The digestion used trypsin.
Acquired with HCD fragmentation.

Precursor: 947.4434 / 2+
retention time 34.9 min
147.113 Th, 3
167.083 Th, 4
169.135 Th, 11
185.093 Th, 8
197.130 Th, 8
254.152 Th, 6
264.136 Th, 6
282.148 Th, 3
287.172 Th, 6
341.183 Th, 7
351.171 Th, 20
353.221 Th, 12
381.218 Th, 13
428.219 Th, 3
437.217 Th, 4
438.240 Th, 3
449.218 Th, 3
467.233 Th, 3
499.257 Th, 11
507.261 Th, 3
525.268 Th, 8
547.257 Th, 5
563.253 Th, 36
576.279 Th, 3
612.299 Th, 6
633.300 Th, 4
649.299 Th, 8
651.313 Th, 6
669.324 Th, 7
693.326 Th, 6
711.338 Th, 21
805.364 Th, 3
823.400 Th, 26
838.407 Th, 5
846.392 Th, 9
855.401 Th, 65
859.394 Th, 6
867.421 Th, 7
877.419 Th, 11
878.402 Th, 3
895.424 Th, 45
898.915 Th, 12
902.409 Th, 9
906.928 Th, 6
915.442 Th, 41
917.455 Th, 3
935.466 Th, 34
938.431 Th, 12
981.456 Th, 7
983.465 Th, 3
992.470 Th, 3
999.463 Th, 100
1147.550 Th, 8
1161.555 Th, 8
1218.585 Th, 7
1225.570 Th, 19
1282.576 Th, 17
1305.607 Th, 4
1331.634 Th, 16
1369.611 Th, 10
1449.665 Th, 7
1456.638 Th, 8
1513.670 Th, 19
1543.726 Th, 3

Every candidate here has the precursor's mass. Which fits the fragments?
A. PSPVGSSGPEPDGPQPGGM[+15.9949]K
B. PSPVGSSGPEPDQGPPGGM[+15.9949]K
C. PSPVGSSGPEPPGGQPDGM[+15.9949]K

C; PSPVGSSGPEPPGGQPDGM[+15.9949]K. Matching b and y ions: 22 for A, 21 for B and 24 for C.

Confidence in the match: near certain, 99%
Peak assignments: 147.11 y1+; 351.17 y3+; 563.25 y5+; 805.36 y8+; 902.41 y9+; 999.46 y10+; 1225.57 y12+; 1282.58 y13+; 1369.61 y14+; 1456.64 y15+; 1513.67 y16+; 855.40 y18++; 898.92 y19++; 185.09 b2+; 282.15 b3+; 381.22 b4+; 438.24 b5+; 525.27 b6+; 612.30 b7+; 669.32 b8+; 895.42 b10+; 992.47 b11+; 1331.63 b15+; 1543.73 b17+; 287.17 y3-CH4SO+; 499.26 y5-CH4SO+; 838.41 y9-CH4SO+; 935.47 y10-CH4SO+; 981.46 y10-H2O+; 1161.56 y12-CH4SO+; 1218.59 y13-CH4SO+; 1449.67 y16-CH4SO+; 823.40 y18-CH4SO++; 846.39 y18-H2O++; 167.08 b2-H2O+; 264.14 b3-H2O+; 507.26 b6-H2O+; 651.31 b8-H2O+; 877.42 b10-H2O+; 254.15 a3+; 353.22 a4+; 867.42 a10+; 915.44 precursor-CH4SO++; 938.43 precursor-H2O++; 169.14 internal PV-CO; 197.13 internal PV; 341.18 internal SPVG; 428.22 internal PVGSS; 437.22 internal PPGGQ